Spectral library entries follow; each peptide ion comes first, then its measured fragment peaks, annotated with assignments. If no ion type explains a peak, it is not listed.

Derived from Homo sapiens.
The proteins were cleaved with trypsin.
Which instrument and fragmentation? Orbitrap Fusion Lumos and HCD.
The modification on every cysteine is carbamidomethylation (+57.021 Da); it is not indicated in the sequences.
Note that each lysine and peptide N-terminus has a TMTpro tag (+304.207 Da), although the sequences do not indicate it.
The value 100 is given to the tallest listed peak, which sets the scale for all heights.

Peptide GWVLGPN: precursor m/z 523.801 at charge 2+
155.081	12	internal GP
159.092	3	imm. W
212.103	3	y2-18
213.087	18	y2-17
230.113	100	y2
269.124	2	y3-18
270.108	10	y3-17
287.135	46	y3
305.214	5	intact tag
334.240	1	a1
362.236	20	b1
400.219	3	y4
520.320	18	a2
548.315	52	b2
619.389	15	a3
647.384	45	b3
732.473	3	a4
760.467	10	b4
817.488	7	b5
Reliability: 0.95

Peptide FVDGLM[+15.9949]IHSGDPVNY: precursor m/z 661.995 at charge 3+
110.071	25	imm. H
120.081	4	imm. F
136.076	46	imm. Y
182.081	20	y1
279.097	23	y2-17
296.124	22	y2
305.214	6	intact tag
397.146	25	internal HSGD
424.288	4	a1
452.283	15	b1
551.351	10	b2
617.335	10	b8^2
617.836	12	b8^2 iso1
666.378	21	b3
723.399	20	b4
737.869	9	b11-18^2
738.371	15	b11-18^2 iso1
746.874	70	b11^2
747.376	100	b11^2 iso1
795.400	5	b12^2
795.902	10	b12^2 iso1
808.487	5	a5
836.483	17	b5
919.520	15	b6-64
983.518	25	b6
1032.603	13	b7-64
1096.602	12	b7
1097.605	13	b7 iso1
Reliability: 0.90